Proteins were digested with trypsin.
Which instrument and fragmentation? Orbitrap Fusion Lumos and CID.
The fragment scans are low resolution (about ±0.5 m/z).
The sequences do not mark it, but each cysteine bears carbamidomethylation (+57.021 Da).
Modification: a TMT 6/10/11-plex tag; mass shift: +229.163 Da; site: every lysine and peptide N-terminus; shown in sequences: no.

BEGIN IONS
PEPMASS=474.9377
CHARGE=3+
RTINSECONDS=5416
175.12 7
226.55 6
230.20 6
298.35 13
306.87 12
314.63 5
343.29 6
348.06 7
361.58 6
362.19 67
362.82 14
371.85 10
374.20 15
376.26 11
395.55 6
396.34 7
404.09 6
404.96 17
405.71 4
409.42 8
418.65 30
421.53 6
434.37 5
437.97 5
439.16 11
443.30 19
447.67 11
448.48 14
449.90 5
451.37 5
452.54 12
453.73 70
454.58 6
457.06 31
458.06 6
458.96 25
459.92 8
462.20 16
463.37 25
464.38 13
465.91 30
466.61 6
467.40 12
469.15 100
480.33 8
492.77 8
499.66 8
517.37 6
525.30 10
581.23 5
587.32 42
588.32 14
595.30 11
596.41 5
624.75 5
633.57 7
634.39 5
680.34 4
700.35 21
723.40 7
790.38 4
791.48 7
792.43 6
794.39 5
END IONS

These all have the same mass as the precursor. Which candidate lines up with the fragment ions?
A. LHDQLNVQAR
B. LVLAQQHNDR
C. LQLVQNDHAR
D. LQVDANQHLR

Selected: A, LHDQLNVQAR.

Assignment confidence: firm
Fragment assignments: 175.12 y1; 374.20 y3; 587.32 y5; 700.35 y6; 343.29 b1; 480.33 b2; 595.30 b3; 298.35 b3++; 723.40 b4; 362.19 b4++; 418.65 b5++; 525.30 b7++; 462.20 b2-H2O; 469.15 prec-H2O+++; 588.32 y5 isotope; 596.41 b3 isotope